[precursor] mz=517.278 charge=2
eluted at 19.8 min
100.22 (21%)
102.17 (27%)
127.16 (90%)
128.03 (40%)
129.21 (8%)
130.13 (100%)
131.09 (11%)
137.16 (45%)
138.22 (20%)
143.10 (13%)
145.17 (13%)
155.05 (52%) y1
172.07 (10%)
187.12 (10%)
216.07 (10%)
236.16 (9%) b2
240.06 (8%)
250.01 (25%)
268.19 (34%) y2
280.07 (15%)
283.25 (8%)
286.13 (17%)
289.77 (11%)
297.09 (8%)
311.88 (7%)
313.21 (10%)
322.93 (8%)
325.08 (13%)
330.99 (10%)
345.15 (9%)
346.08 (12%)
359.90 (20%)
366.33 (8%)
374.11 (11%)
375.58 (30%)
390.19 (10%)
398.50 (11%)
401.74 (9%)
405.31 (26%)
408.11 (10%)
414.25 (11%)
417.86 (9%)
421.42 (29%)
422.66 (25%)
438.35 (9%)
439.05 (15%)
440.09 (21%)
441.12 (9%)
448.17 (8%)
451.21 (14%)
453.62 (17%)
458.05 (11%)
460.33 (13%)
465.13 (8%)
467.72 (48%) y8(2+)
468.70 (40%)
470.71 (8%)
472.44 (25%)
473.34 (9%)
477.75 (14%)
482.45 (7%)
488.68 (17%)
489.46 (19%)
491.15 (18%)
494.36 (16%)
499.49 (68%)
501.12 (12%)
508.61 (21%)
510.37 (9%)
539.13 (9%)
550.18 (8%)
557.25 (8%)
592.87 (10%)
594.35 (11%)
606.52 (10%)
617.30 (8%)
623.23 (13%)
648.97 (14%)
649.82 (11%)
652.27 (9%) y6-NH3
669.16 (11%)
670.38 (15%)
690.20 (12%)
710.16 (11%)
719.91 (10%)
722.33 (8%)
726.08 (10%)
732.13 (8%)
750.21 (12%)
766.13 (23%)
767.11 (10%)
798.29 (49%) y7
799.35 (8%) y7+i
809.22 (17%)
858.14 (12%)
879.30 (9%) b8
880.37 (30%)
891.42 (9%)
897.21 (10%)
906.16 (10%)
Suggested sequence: VK(+8.01)ENDGDLK(+8.01) - secure, 99%
Molecular formula: C30[13C]12H72N8[15N]4O17
Theoretical neutral mass: 1032.5422 Da
Neutral mass: 1032.541 Da
Stretches of unproven order: E3-D7

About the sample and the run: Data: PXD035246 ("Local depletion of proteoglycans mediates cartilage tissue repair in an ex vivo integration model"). Source species: Sus scrofa domesticus. Explants homogenized in Tris with inhibitors, reduced with DTT, alkylated with iodoacetamide, GuHCl resuspension, trypsin digestion, C18 SPE; nanoLC on 50 cm EASY-Spray C18, 60 min gradient, Orbitrap Fusion Lumos DDA with CID ion-trap MS2. The sample: material: articular cartilage explant; medium: SILAC DMEM with 10% dialyzed FBS, heavy arginine and lysine. The peptides result from digestion with trypsin. Which instrument and fragmentation? Orbitrap Fusion Lumos and HCD. Fragment tolerance: 0.5 m/z.